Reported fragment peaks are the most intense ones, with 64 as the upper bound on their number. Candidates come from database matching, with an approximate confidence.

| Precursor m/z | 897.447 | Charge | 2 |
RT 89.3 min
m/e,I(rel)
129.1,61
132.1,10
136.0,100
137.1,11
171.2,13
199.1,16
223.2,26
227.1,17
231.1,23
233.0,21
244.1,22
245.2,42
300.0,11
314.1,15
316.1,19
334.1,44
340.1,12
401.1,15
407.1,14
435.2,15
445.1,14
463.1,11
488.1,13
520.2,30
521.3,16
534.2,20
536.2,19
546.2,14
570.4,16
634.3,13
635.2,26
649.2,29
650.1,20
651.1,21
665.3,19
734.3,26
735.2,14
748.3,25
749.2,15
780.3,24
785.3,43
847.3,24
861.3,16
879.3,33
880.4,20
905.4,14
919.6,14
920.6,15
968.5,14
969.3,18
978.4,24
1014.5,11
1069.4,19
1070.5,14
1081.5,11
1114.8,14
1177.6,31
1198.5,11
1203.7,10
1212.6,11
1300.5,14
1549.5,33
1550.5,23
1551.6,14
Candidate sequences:
1) YSTETSFVVDKYEIL (99%)
Formula: C83H124N16O28; Calculated monoisotopic mass: 1792.8771 Da; Cleavages seen: 7 of 14; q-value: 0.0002; Stretches of unproven order: Y1-T5, S6-F7, K11-E13
Fragment assignments:
132.1	y1
245.2	y2
665.3	y5
780.3	y6
879.3	y7
978.4	y8
1212.6	y10
1549.5	b13
227.1	y2-H2O
233.0	b2-H2O
334.1	b3-H2O
463.1	b4-H2O
651.1	b6-H2O
880.4	y7 isotope
1550.5	b13 isotope

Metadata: The sample was sourced from Xenopus laevis. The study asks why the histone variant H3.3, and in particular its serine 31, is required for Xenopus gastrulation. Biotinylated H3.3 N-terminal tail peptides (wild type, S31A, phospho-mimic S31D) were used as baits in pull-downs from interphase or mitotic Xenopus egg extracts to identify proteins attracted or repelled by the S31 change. Conditions of this sample: material: egg extract; extract: biotinylated H3.3 N-terminal tail peptide pull-down, streptavidin beads. Digestion of the proteins employed trypsin. The fragmentation method was HCD, and the measurements were made on Orbitrap Fusion. The fragment scans are low resolution (about ±0.5 m/z).